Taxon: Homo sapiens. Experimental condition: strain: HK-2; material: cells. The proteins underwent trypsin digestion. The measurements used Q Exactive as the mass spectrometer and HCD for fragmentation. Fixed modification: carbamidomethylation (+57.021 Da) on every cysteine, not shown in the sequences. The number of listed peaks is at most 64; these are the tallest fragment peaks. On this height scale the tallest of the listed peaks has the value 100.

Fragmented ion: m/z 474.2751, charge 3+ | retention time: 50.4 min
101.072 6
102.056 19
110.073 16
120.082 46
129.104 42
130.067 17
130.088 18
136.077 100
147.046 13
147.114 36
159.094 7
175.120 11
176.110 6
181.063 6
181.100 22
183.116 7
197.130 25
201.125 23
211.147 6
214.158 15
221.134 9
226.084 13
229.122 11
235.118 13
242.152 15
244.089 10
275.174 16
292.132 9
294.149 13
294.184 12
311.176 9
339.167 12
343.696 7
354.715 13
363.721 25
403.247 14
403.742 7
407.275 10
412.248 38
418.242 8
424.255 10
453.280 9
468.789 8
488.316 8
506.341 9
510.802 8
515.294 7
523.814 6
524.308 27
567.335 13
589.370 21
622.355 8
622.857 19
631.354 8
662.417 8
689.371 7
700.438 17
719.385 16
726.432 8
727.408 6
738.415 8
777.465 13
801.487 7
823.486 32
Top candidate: ENIQLPHTLLSR (confidence 0.99)
PTMs: none
Monoisotopic mass: 1419.7834 Da
Share of listed intensity explained: 28%
Source protein: DNA replication licensing factor MCM4 (MCM4, P33991)
Location: 632-643
Taxon: Homo sapiens
Specificity: one end was not made by the enzyme
Annotation:
101.072 6 Imm-Q
102.056 19 a1
110.073 16 Imm-H
120.082 46 ?
129.104 42 ?
130.067 17 ?
130.088 18 ?
136.077 100 ?
147.046 13 ?
147.114 36 ?
159.094 7 ?
175.120 11 y1
176.110 6 ?
181.063 6 ?
181.100 22 ?
183.116 7 ?
197.130 25 ?
201.125 23 ?
211.147 6 ?
214.158 15 ?
221.134 9 ?
226.084 13 b2-H2O
229.122 11 ?
235.118 13 ?
242.152 15 ?
244.089 10 ?
275.174 16 ?
292.132 9 ?
294.149 13 ?
294.184 12 ?
311.176 9 ?
339.167 12 b3-H2O
343.696 7 ?
354.715 13 y6-H2O 2+
363.721 25 y6 2+
403.247 14 y7-H2O 2+
403.742 7 ?
407.275 10 ?
412.248 38 y7 2+
418.242 8 ?
424.255 10 ?
453.280 9 ?
468.789 8 y8 2+
488.316 8 y4
506.341 9 ?
510.802 8 ?
515.294 7 ?
523.814 6 y9-H2O 2+
524.308 27 y9-NH3 2+
567.335 13 ?
589.370 21 y5
622.355 8 ?
622.857 19 ?
631.354 8 ?
662.417 8 ?
689.371 7 ?
700.438 17 ?
719.385 16 ?
726.432 8 y6
727.408 6 ?
738.415 8 ?
777.465 13 ?
801.487 7 ?
823.486 32 y7